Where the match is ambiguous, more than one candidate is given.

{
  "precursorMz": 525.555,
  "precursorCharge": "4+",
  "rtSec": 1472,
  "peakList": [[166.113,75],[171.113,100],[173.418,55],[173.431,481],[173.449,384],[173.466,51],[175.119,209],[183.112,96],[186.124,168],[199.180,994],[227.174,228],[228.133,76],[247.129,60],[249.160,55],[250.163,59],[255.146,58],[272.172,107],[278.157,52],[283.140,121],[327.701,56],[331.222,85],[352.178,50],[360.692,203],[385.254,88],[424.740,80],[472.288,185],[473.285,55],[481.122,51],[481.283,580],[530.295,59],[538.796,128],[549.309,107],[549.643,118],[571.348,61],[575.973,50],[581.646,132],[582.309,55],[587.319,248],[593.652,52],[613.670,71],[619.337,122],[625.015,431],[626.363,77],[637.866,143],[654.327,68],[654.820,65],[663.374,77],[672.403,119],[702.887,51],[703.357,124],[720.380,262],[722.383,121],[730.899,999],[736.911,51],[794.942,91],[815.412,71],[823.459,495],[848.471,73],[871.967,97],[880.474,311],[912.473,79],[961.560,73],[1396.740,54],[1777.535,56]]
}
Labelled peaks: {"y1": 175.12, "y2": 331.22, "y2^2+": 166.11, "y5": 720.38, "y5^2+": 360.69, "y6": 848.47, "y6^2+": 424.74, "y7": 961.56, "y7^2+": 481.28, "y8^2+": 538.80, "y10^2+": 637.87, "y12^2+": 730.90, "y13^2+": 794.94, "y13^3+": 530.30, "y14^2+": 823.46, "y14^3+": 549.31, "y15^2+": 880.47, "y15^3+": 587.32, "y16^3+": 625.02, "b2": 227.17, "b12^2+": 626.36, "y5-NH3": 703.36, "y5-NH3^2+": 352.18, "y12-NH3^2+": 722.38, "y15-NH3^2+": 871.97, "a2": 199.18, "int(GK)": 186.12, "int(LN)": 228.13, "y14^3+ M+1": 549.64}
Best candidate: IILNGKGEVVDIKPYERR, 99%
Modifications: none
Elemental formula: C94H159N27O27
Theoretical neutral mass: 2098.1899 Da
Share of listed intensity explained: 67%
Bonds covered: 12 of 17
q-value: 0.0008
Protein match: Ribonuclease R (rnr, Q185A2)
Location: 424-441
Neutral mass: 2098.191 Da

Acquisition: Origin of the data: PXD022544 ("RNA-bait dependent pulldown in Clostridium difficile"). The sample was obtained from Clostridioides difficile 630. Conditions of this sample: strain: 630; material: cell lysate; extract: RNA-bait pull-down eluate (streptavidin beads). Protein cleavage by trypsin. MS2 spectra: HCD, acquired on Orbitrap Fusion.